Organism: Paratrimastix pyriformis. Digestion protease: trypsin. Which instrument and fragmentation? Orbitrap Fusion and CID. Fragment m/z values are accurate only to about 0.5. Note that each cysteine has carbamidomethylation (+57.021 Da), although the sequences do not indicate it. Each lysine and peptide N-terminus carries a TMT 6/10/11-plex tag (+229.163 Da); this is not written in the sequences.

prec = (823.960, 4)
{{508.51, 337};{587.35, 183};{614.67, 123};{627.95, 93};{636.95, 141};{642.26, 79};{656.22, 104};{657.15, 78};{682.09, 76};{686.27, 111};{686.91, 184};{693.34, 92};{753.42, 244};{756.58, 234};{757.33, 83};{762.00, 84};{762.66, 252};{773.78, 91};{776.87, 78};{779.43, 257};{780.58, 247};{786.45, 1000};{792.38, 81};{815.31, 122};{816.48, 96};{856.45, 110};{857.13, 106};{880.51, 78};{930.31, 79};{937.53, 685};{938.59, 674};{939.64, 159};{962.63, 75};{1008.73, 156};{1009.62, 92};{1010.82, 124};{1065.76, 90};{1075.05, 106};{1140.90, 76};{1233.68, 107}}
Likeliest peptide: KLEADGTVVGEATETTSHAPLAPGLITR [90%]
Explained intensity: 55%
Cleavages seen: 11 of 27
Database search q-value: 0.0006
Protein: U3 small nucleolar RNA-associated protein 21 (PAPYR_10225, A0ABQ8U6E8)
Taxon: Paratrimastix pyriformis
Order not fixed by the main ion series: L2-D5, G6-V8, G10-E11, T13-E14, T15-S17, P20-A22, P23-R28
Labelled peaks:
  508.51 b_5 2+
  587.35 b_1
  636.95 b_8 2+
  656.22 y_6
  686.27 b_9 2+
  762.66 b_18 3+
  779.43 b_11 2+
  786.45 b_19 3+
  815.31 b_12 2+
  856.45 b_21 3+ or b_13-H2O 2+
  930.31 b_14 2+
  937.53 y_9
  1008.73 y_10
  1009.62 y_10 isotope
  1010.82 y_20 2+
  1065.76 b_17-H2O 2+
  1075.05 b_17 2+